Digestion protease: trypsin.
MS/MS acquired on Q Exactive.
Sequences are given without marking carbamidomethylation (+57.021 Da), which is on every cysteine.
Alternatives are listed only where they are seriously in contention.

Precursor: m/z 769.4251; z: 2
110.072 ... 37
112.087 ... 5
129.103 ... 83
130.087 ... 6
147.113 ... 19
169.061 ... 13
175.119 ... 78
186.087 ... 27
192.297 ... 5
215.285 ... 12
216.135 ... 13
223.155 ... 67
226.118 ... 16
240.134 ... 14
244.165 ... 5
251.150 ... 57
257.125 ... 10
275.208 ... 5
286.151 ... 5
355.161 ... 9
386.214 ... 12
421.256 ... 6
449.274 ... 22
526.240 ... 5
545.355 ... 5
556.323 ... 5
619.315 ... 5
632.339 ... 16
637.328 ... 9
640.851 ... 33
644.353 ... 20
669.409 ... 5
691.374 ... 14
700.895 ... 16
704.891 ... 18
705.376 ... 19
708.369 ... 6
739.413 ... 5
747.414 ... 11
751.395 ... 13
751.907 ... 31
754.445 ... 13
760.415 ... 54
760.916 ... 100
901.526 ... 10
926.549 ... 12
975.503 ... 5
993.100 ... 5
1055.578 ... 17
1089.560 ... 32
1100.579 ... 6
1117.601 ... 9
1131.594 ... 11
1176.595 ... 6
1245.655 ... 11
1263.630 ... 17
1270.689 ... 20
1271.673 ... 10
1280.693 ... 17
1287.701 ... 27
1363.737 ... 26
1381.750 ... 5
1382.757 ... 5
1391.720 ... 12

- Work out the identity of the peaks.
  y1 = 175.119 | y4 = 545.355 | y8 = 901.526 | y10 = 1117.601 | y12 = 1287.701 | y12++ = 644.353 | y13++ = 700.895 | b2 = 251.150 | b4 = 421.256 | b6 = 637.328 | b7 = 708.369 | b13 = 1363.737 | y10-NH3 = 1100.579 | y12-NH3 = 1270.689 | y13-H2O = 1382.757 | b6-H2O = 619.315 | b10-H2O = 975.503 | a2 = 223.155 | prec-H2O++ = 760.415 | prec-NH3++ = 760.916 | imm(H) = 110.072 | imm(R-NH3) = 112.087

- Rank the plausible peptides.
  HIGLSEAGVETIRR, 99%

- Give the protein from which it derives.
  Aldo-keto reductase [NADP+] (FRAAL2956, Q0RLK4), residues 130 to 143.

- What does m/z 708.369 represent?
  The ion b7 accounts for m/z 708.369: the first 7 residues (HIGLSEA), charge 1+.

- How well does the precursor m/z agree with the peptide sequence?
  m/z (calc) = 769.4259; error = -1.0 ppm.